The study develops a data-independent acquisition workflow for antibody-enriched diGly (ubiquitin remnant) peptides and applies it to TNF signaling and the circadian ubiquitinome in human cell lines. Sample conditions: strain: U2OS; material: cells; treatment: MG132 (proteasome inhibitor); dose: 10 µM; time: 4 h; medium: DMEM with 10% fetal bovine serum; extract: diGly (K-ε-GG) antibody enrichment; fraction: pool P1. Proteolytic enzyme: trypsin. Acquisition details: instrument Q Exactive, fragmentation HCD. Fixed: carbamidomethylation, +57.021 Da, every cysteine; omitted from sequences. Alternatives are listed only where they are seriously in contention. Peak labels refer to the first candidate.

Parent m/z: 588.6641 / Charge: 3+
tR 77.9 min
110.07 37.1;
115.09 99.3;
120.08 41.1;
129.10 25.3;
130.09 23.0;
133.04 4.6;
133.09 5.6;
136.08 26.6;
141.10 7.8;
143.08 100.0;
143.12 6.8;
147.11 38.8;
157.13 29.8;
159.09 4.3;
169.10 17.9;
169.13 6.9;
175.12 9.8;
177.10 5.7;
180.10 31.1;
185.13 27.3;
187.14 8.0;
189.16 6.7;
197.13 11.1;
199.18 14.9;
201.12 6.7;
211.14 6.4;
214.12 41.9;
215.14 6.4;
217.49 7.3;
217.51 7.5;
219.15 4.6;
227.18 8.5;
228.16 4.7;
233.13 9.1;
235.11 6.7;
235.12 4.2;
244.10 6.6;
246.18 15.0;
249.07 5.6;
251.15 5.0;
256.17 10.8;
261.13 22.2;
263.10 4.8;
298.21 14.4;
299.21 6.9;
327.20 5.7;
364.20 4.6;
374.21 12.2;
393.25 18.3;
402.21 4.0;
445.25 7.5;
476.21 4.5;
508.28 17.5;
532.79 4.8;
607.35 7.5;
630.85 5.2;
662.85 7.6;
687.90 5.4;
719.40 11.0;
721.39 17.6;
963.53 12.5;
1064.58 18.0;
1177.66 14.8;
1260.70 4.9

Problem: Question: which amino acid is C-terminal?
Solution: Lysine (K).

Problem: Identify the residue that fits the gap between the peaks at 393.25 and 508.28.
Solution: A residue mass of 115.03, that of aspartate (D), matches the observed gap of 115.03.

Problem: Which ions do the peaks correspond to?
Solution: b2 143.08; a2 115.09; b3 214.12; imm(F) 120.08; y1 147.11; int. AL-28 157.13; int. AL 185.13; y1-18 129.10; y1-17 130.09; int. LM(ox) 261.13; y3 393.25; y8 1064.58; y6 721.39; y4 508.28; y2 246.18; int. LL-28 199.18; y9 1177.66; int. ALL 298.21; y7 963.53; int. LLM(ox) 374.21; y3(2+) 197.13; y11(2+) 719.40; int. AAL 256.17; int. LM(ox)-28 233.13; int. LL 227.18; int. LT-28 187.14; y10(2+) 662.85; y5 607.35; int. ALLM(ox) 445.25; a4 299.21; int. DF-28 235.11; int. LT 215.14; b4 327.20; y10-64(2+) 630.85; y10-64 1260.70; y8(2+) 532.79; int. DF 263.10; int. NVDF 476.21

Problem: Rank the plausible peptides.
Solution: AAALLM(ox)LTK(gg)NVDFVK
Confidence in the match: 99%

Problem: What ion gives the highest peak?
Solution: The peak at m/z 143.08 is the ion b2, which here means the first 2 residues (AA), charge 1+.

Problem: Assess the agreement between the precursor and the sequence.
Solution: The error is +3.0 ppm relative to the theoretical m/z of 588.6623.